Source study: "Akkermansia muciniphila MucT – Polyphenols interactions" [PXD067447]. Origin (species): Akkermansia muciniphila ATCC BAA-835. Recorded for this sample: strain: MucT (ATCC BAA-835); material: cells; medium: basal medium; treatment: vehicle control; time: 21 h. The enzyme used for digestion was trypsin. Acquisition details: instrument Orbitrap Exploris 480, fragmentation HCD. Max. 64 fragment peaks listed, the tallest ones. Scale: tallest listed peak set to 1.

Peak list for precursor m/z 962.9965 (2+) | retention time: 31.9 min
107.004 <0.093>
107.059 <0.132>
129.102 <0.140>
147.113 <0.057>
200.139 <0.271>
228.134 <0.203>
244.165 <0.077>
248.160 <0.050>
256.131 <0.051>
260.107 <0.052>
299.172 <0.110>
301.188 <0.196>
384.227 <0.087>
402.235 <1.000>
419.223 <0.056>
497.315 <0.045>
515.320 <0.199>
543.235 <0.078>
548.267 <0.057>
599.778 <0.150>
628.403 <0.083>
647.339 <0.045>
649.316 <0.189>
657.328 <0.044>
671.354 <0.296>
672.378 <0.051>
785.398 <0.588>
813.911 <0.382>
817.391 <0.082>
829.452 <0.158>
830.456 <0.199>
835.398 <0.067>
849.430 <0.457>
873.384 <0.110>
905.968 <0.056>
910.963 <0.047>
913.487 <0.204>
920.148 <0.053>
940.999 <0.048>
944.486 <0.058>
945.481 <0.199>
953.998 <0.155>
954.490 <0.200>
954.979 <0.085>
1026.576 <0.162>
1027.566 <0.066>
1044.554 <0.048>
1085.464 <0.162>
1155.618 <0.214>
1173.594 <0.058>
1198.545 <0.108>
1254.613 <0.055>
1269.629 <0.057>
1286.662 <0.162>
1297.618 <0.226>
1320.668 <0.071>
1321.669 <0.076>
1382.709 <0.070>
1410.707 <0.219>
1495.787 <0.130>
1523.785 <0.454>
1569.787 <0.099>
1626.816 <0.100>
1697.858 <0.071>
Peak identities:
ion	m/z
y1 +K	147.113
y2 +P	244.165
y3 +G	301.188
y6 +PC[Propionamide]V	671.354
y7 +N	785.398
y8 +K	913.487
y9 +L	1026.576
y10 +E	1155.618
y11 +M	1286.662
y13 +PW	1569.787
y14 +G	1626.816
y14^2+	813.911
y15 +A	1697.858
y15^2+	849.430
y16^2+ +I	905.968
b2 +NI	228.134
b3 +A	299.172
y1-18	129.102
y11-17	1269.629
a2	200.139
Rank 1: NIAGPWMELKNPC[Propionamide]VGPK (likely)